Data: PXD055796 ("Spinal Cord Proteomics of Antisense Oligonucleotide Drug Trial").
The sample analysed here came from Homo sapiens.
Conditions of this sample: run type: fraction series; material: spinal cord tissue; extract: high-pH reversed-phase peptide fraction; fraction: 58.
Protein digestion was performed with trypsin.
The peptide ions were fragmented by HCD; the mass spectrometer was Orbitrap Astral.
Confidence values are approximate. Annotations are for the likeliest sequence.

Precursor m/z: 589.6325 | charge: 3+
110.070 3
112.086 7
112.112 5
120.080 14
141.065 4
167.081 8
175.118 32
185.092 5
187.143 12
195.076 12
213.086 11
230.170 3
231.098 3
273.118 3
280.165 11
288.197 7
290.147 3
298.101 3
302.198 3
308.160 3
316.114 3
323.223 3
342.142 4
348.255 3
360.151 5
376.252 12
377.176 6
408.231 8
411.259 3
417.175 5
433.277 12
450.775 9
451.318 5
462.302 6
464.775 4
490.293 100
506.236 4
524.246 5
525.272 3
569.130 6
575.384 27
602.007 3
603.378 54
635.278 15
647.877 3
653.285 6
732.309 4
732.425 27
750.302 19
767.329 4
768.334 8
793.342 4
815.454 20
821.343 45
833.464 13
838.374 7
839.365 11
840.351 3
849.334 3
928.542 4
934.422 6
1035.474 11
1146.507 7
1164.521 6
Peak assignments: none
Proposed sequence: not identified